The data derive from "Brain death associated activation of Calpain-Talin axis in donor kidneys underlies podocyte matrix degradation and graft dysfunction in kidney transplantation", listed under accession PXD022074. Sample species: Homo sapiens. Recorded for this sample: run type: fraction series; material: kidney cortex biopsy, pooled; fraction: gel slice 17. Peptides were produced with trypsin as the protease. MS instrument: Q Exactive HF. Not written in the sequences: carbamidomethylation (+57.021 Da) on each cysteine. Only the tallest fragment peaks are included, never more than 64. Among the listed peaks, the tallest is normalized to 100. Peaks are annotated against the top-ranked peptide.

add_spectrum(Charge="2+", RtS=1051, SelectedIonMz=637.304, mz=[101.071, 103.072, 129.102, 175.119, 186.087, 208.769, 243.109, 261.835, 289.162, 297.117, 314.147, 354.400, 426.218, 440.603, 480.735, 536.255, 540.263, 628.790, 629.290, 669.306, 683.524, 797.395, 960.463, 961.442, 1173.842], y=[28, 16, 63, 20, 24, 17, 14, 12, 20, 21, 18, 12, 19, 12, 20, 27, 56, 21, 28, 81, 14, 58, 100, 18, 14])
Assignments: 101.071 = imm Q; 175.119 = y1; 186.087 = b2; 243.109 = internal-NQ; 289.162 = y2; 297.117 = b3-NH3; 314.147 = b3; 426.218 = y3; 480.735 = y7++; 536.255 = y8-NH3++; 540.263 = y4; 628.790 = precursor-NH3++; 629.290 = precursor-NH3++ iso1; 669.306 = y5; 797.395 = y6; 960.463 = y7
Call: ANQYKENHNR [0.99]
Modified residues: none | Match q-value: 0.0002 | Source protein: COP9 signalosome complex subunit 7b (COPS7B, Q9H9Q2) | Location: 195-204 | Species: Homo sapiens | Stretches of unproven order: A1-N2